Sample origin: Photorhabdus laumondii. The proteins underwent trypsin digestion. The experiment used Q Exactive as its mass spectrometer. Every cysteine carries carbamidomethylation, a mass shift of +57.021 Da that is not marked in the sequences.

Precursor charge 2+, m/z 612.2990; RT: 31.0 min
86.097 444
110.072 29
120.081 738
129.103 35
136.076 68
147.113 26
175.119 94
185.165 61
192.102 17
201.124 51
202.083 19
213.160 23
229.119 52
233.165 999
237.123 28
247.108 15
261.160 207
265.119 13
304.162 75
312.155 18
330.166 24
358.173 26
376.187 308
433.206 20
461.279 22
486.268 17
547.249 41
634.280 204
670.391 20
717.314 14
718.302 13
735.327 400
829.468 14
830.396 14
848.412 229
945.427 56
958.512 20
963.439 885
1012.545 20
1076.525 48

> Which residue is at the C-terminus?
Arginine, R.

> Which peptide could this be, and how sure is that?
- FIDLTSNEER (99%)

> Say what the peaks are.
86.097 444 imm L/I
110.072 29 n/a
120.081 738 imm F
129.103 35 n/a
136.076 68 n/a
147.113 26 n/a
175.119 94 y1
185.165 61 n/a
192.102 17 n/a
201.124 51 int(ID-CO)
202.083 19 int(SN)
213.160 23 n/a
229.119 52 int(ID)
233.165 999 a2
237.123 28 n/a
247.108 15 n/a
261.160 207 b2
265.119 13 n/a
304.162 75 y2
312.155 18 int(DLT-H2O)
330.166 24 int(DLT)
358.173 26 b3-H2O
376.187 308 b3
433.206 20 y3
461.279 22 n/a
486.268 17 n/a
547.249 41 y4
634.280 204 y5
670.391 20 n/a
717.314 14 y6-H2O
718.302 13 y6-NH3
735.327 400 y6
829.468 14 n/a
830.396 14 y7-H2O
848.412 229 y7
945.427 56 y8-H2O
958.512 20 n/a
963.439 885 y8
1012.545 20 n/a
1076.525 48 y9